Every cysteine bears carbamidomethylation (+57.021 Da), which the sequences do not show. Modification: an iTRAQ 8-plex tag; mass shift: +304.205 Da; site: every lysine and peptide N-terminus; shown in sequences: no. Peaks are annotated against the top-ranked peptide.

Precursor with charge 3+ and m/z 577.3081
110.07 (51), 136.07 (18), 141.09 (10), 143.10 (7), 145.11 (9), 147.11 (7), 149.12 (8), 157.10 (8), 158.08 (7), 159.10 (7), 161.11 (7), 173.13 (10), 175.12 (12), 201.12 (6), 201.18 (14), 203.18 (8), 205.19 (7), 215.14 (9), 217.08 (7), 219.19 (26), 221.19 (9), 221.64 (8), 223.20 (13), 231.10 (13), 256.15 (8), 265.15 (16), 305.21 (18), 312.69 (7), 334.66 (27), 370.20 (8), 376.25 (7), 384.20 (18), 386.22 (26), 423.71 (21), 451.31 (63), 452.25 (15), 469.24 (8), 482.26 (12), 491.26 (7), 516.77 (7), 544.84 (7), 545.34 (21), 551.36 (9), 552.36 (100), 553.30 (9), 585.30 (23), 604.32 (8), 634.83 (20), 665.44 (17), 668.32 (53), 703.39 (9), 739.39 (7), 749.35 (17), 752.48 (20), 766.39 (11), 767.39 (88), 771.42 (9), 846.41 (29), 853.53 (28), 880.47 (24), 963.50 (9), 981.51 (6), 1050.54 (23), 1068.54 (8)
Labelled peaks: 175.12: y1 +R; 749.35: y6; 846.41: y7 +P; 423.71: y7 2+; 221.64: b1 2+ +H; 265.15: b2 2+ +S; 771.42: b4 +IE; 386.22: b4 2+; 256.15: b2-H2O 2+; 312.69: b3-H2O 2+; 110.07: H immonium; 305.21: whole tag
Hits:
- HSIELPPNEFSR (prob. 98%)
Monoisotopic mass: 1728.9102 Da
Bonds covered: 6 of 11
Source protein: Uncharacterized protein (PHATRDRAFT_47222, B7G2W8)
Organism: Phaeodactylum tricornutum
Observed mass: 1728.902 Da
Residues whose order the peaks leave open: I3-E4, P7-S11

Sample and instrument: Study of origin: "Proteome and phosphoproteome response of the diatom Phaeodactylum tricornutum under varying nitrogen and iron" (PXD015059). The sample is from Phaeodactylum tricornutum. Sample details: material: cells. Proteolytic enzyme: trypsin. MS used: LTQ Orbitrap Velos.